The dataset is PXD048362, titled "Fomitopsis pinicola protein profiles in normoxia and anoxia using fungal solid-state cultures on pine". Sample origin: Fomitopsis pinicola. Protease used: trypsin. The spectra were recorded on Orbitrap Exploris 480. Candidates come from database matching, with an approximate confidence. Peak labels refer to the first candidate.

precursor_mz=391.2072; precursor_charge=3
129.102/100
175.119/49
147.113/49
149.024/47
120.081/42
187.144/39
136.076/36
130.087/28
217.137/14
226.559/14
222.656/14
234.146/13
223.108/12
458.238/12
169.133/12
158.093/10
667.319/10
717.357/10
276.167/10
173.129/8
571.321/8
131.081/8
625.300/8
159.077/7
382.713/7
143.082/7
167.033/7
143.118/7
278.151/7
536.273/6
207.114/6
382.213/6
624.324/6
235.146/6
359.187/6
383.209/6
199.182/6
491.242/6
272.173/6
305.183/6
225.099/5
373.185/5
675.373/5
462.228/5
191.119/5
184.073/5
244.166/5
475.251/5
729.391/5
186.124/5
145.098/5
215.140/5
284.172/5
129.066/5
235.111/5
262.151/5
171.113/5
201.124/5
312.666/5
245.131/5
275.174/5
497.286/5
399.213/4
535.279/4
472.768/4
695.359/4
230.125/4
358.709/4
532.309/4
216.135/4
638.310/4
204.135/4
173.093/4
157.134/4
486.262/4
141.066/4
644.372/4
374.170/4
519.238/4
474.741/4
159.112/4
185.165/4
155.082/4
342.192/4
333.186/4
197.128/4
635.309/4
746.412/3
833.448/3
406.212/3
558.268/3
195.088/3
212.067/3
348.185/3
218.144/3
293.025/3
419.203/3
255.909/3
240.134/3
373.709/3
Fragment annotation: 147.113 [y1]; 284.172 [y2]; 458.238 [y4]; 571.321 [y5]; 729.391 [y7]; 215.140 [b2]; 129.102 [y1-H2O]; 130.087 [y1-NH3]; 197.128 [b2-H2O]; 187.144 [a2]
Leading candidate: TLNNGTLSSHK
P(correct): 98%
Monoisotopic mass: 1170.5993 Da
Precursor mass error: +0.4 ppm
Cleavages seen: 6 of 10
Residues whose order the peaks leave open: T1-L2, G5-T6